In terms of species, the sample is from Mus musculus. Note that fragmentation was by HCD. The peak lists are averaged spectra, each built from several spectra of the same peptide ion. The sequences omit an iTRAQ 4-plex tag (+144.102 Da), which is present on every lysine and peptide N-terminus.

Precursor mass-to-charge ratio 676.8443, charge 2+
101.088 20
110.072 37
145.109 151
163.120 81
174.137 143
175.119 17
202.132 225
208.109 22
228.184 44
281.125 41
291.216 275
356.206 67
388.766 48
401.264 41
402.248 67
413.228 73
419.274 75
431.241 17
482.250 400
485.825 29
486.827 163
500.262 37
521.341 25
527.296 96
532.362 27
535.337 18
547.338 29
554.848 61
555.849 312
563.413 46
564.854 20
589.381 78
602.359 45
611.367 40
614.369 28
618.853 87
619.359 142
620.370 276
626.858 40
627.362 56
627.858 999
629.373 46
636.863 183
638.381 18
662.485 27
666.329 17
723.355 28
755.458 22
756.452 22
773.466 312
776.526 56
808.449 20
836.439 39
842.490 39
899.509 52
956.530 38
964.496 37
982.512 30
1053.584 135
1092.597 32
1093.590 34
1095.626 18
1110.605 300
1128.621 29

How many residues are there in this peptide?
It contains 11 residues.

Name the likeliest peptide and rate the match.
GPGGS[Phospho]PSGLQK, 0.98

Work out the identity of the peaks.
intact tag: 145.109
a_1: 174.137
b_1: 202.132
y_1: 291.216
b_3: 356.206
y_2-H2O: 401.264
y_2-NH3: 402.248
b_4: 413.228
y_2: 419.274
b_5-H3PO4: 482.250
y_10-H3PO4++: 527.296
y_3: 532.362
y_4: 589.381
prec-H3PO4++: 627.858
b_7-H3PO4: 666.329
b_8-H3PO4: 723.355
y_6-H2O: 755.458
y_6: 773.466
b_9-H3PO4: 836.439
y_7-H3PO4: 842.490
y_8-H3PO4: 899.509
y_9-H3PO4: 956.530
b_10-H3PO4: 964.496
y_10-H3PO4: 1053.584